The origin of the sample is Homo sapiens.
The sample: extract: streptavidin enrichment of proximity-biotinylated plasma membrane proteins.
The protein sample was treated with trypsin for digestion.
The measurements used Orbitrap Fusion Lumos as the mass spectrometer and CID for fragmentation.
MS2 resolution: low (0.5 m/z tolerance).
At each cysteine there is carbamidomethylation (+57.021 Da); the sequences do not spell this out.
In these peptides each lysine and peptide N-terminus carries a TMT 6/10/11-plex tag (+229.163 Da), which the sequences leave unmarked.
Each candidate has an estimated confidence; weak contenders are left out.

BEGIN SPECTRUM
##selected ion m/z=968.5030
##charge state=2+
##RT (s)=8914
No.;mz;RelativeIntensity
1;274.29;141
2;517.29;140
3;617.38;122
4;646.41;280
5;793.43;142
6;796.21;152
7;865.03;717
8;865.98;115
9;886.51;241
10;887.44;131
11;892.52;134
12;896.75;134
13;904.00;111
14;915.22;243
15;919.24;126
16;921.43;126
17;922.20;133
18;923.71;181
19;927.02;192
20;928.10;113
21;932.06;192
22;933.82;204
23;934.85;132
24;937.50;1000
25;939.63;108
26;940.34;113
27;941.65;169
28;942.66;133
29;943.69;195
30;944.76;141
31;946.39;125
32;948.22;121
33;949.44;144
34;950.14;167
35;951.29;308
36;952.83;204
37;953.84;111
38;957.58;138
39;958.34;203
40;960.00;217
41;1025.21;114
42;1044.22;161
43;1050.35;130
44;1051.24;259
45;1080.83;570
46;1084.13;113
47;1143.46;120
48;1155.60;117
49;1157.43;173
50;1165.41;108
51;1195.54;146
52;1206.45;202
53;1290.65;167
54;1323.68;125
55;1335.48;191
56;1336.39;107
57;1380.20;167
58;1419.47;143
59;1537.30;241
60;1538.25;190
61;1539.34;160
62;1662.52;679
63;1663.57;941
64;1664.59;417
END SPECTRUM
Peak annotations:
* 274.29 = y2
* 886.51 = y8
* 1143.46 = y10
* 1290.65 = y11
* 1419.47 = y12
* 517.29 = b3
* 646.41 = b4
* 793.43 = b5
* 921.43 = b6
* 1050.35 = b7
* 1206.45 = b9
* 1335.48 = b10
* 1662.52 = b13
* 887.44 = y8 M+1
* 1336.39 = b10 M+1
Potential peptides:
1. GMVEFQEGVELVDVR (99%)
Modified residues: only the fixed ones
Formula: C82[13C]4H139N20[15N]O27S
Intensity explained: 22%
Bonds covered: 8 of 14
Source protein: Integrin beta-4 (ITGB4, P16144)
Position in protein: 931-945
Order taken from the database: G1-V3, G8-V9, L11-D13, V14-R15